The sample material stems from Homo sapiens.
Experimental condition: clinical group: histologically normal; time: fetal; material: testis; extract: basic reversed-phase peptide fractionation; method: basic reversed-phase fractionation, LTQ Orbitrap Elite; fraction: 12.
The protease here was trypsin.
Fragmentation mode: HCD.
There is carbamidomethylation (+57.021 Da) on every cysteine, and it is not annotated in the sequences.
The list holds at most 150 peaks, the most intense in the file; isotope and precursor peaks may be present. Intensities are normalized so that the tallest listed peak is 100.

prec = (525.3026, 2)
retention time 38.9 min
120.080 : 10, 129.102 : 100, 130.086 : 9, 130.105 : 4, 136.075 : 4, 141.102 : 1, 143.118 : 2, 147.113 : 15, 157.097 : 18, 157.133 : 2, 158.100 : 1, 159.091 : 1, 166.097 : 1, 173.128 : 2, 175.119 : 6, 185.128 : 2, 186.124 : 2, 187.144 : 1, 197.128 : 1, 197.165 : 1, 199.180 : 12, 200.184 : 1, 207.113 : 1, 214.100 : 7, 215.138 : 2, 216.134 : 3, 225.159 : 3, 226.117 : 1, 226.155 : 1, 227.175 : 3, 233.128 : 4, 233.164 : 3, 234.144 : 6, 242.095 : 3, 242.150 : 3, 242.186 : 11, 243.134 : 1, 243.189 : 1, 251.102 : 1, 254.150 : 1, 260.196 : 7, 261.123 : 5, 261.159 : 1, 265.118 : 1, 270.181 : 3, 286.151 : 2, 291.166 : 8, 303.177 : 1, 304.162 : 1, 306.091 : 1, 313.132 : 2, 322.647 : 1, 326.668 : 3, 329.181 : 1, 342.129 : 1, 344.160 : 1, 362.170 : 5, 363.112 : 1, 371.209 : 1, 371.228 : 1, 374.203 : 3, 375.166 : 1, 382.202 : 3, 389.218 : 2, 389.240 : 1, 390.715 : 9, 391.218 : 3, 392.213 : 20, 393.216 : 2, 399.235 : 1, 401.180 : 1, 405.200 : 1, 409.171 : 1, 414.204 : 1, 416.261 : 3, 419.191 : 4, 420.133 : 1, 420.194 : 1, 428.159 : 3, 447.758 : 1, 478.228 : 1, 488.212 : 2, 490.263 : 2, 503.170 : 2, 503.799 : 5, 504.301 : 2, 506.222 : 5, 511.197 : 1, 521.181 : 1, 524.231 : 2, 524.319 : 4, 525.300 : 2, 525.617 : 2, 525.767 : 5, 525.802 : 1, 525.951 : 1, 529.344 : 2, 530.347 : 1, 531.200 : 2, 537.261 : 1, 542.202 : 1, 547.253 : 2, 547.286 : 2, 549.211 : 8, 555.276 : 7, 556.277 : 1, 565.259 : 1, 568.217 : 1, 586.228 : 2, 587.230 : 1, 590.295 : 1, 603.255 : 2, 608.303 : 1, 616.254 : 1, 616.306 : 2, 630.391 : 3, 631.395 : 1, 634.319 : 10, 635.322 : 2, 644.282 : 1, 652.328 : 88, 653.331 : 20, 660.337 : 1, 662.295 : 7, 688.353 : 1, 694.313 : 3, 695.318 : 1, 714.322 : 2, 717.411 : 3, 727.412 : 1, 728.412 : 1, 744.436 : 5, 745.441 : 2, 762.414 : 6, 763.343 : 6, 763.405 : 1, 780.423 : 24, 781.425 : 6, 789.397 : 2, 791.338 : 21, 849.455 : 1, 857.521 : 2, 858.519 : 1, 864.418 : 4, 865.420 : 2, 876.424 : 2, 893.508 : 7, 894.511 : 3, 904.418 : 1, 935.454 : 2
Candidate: [Carbamyl]-LLKPYTGSK (prob. 99%)
Molecular formula: C48H80N12O14 | Calculated mass: 1048.5917 Da | Precursor mass error: -1.0 ppm | Bond coverage: 8 of 8 | Protein match: DNA mismatch repair protein Msh6 (MSH6, P52701) | Residues: 147-155 | Taxon: Homo sapiens | Neutral mass: 1048.591 Da | Order taken from the database: none
Interpreted peaks: 129.102 is a1, 130.086 is y1-NH3, 130.105 is a1 13C, 136.075 is Imm-Y, 147.113 is y1, 157.097 is b1, 158.100 is b1 13C, 216.134 is y2-H2O, 226.155 is internal KP, 233.128 is internal PY-CO, 234.144 is y2, 242.186 is a2, 243.189 is a2 13C, 261.123 is internal PY, 265.118 is internal YT, 270.181 is b2, 291.166 is y3, 326.668 is y6^2, 344.160 is internal PYT-H2O, 362.170 is internal PYT, 374.203 is y4-H2O, 382.202 is y7-NH3^2, 389.218 is internal KPY, 390.715 is y7^2, 391.218 is y7^2 13C, 392.213 is y4, 393.216 is y4 13C, 409.171 is internal YTGS, 419.191 is internal PYTG, 420.194 is internal PYTG 13C, 490.263 is internal KPYT, 506.222 is internal PYTGS, 525.300 is precursor^2, 525.802 is precursor^2 13C, 537.261 is y5-H2O, 555.276 is y5, 556.277 is y5 13C, 634.319 is y6-H2O, 635.322 is y6-H2O 13C, 652.328 is y6, 653.331 is y6 13C, 762.414 is y7-H2O, 780.423 is y7, 781.425 is y7 13C, 893.508 is y8, 894.511 is y8 13C